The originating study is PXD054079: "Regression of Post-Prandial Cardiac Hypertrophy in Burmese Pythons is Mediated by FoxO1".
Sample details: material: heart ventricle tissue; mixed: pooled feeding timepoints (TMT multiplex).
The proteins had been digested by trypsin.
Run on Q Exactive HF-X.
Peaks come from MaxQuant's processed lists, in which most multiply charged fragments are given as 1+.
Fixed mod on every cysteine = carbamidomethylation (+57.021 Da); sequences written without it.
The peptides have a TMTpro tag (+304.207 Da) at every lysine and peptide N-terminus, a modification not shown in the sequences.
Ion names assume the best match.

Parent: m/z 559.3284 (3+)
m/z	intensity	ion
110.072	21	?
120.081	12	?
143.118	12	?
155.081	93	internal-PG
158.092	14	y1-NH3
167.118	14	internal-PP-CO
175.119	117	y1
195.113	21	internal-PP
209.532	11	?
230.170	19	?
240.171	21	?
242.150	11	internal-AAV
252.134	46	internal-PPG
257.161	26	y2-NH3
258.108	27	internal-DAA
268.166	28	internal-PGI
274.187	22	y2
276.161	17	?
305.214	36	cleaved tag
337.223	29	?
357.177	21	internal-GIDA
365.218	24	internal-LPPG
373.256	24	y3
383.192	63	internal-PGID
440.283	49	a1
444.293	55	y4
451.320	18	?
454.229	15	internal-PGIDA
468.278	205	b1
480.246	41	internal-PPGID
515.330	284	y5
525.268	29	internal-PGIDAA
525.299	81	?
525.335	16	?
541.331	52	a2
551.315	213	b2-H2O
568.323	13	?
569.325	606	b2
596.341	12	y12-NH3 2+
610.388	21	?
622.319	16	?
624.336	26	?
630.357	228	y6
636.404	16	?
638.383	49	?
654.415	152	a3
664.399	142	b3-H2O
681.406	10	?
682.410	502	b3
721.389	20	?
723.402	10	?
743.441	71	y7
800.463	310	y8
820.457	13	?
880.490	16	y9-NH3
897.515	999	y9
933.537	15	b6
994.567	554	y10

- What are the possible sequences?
  YTLPPGIDAAVVR
Conf.: 0.99

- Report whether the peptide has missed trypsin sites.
  It has none.

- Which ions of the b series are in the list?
  b1, b2, b3 and b6.